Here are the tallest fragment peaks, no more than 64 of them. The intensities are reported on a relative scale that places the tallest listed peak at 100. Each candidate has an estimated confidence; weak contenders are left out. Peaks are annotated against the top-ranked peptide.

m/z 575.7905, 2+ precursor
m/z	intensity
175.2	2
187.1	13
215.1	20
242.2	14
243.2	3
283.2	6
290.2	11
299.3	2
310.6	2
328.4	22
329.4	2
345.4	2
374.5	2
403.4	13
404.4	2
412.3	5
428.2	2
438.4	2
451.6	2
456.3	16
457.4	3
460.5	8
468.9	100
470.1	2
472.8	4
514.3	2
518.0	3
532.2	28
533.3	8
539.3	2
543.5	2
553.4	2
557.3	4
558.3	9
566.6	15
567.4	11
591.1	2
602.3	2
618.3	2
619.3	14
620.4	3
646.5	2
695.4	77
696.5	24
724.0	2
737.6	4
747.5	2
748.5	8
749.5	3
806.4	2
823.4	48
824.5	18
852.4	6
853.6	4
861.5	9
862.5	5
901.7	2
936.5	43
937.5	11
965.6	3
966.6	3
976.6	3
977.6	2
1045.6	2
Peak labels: 175.2 y1 +R | 290.2 y2 +D | 532.2 y4 +EI | 695.4 y5 +Y | 823.4 y6 +Q | 412.3 y6^2+ | 936.5 y7 +L | 468.9 y7^2+ | 215.1 b2 +DV | 328.4 b3 +L | 456.3 b4 +Q | 619.3 b5 +Y | 748.5 b6 +E | 861.5 b7 +I | 976.6 b8 +D | 514.3 y4-18 | 806.4 y6-17 | 602.3 b5-17 | 187.1 a2 | 403.4 y3 or y6-18^2+ | 566.6 precursor-18^2+ | 457.4 b4 M+1 | 533.3 y4 M+1 | 620.4 b5 M+1 | 696.5 y5 M+1 | 749.5 b6 M+1 | 824.5 y6 M+1 | 862.5 b7 M+1 | 937.5 y7 M+1 | 977.6 b8 M+1
ID: DVLQYEIDR (confident, 99%)
Modified residues: none
Mass error: -0.1 ppm
Share of listed intensity explained: 82%
Bonds covered: 7 of 8
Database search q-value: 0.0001
Order not fixed by the main ion series: D1-V2

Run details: The study covers Bathymodiolus thermophilus and Bathymodiolus azoricus. The peptides come from proteins digested with trypsin. Fragment m/z values are accurate only to about 0.5.